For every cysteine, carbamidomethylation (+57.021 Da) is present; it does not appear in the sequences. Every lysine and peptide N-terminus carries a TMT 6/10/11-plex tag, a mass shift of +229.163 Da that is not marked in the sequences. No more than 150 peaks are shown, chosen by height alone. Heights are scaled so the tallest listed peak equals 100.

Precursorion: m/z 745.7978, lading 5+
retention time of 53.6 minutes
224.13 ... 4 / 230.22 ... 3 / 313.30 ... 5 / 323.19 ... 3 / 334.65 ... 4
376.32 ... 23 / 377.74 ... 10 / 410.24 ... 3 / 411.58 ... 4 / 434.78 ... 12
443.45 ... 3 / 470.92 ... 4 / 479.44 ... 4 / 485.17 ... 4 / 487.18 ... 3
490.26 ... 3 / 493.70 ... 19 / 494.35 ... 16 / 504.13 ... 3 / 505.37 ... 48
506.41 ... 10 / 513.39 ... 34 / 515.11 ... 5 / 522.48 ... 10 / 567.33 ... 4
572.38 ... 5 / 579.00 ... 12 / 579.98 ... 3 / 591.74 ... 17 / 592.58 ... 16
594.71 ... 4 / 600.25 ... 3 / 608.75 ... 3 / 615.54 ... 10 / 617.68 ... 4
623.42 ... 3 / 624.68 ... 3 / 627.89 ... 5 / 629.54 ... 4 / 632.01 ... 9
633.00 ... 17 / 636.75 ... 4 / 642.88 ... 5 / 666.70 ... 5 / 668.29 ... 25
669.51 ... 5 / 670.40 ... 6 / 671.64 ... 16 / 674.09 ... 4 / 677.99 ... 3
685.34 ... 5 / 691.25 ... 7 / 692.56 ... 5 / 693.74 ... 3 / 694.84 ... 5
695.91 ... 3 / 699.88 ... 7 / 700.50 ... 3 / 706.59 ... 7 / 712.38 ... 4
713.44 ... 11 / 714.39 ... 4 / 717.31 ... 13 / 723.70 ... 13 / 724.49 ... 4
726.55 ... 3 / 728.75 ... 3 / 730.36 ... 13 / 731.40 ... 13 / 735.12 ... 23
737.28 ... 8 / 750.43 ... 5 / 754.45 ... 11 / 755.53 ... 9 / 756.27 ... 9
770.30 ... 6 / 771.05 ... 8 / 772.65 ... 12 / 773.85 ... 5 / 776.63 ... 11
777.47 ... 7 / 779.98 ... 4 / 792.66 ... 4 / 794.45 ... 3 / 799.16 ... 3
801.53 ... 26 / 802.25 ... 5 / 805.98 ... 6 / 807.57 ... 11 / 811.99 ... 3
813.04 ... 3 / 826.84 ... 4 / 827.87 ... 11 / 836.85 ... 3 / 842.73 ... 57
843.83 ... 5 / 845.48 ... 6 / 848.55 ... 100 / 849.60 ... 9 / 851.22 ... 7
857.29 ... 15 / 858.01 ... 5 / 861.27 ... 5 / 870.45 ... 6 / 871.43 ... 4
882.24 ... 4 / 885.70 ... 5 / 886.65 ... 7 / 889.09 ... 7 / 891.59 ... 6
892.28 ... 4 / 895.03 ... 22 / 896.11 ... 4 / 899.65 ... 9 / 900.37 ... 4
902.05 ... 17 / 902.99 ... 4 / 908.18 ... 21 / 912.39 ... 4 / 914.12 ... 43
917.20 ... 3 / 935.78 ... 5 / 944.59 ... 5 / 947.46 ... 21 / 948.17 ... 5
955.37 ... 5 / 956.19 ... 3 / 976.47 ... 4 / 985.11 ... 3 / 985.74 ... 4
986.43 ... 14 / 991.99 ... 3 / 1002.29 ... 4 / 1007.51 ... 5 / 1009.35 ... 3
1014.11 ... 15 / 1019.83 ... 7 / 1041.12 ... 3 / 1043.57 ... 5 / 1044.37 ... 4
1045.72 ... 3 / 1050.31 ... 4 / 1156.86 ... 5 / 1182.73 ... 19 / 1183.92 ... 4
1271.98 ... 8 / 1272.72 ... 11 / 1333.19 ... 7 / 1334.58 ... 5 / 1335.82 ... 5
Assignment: AVDGVTLTGINQTGDQSGQNKPGSVSSYEK (prob. 99%)
Modifications: only the fixed ones; Precursor error: +0.1 ppm; Share of listed intensity explained: 26%; Bonds covered: 12 of 29; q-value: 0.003; Protein's organism: Mus musculus; Observed mass: 3723.953 Da; Order taken from the database: A1-G4, V5-T6, N11-Q12, T13-K21, P22-V25
Marked peaks: 376.32 (y1) | 505.37 (y2) | 506.41 (y2 isotope) | 572.38 (b4) | 668.29 (y3) | 754.45 (b6-H2O) | 772.65 (b6) | 776.63 (y18^3) | 842.73 (y5) | 843.83 (y5 isotope) | 857.29 (y20^3) | 885.70 (b7) | 895.03 (y21^3) | 914.12 (y22^3) | 986.43 (b8) | 1043.57 (b9) | 1156.86 (b10) | 1182.73 (y9) | 1183.92 (y9 isotope)

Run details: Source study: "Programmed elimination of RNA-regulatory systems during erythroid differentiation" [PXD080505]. Species listed for the study: Homo sapiens and Mus musculus. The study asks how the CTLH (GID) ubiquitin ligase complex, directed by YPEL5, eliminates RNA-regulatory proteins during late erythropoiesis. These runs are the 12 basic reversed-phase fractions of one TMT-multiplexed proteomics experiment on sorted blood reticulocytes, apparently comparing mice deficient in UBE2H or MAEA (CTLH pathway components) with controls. Experimental condition: material: sorted blood reticulocytes; method: TMT multiplexed, SPS-MS3 with FAIMS; fraction: BPRP fraction 06. The protease used was trypsin. Dissociation method: CID. Expect fragment mass errors of up to 0.5 m/z.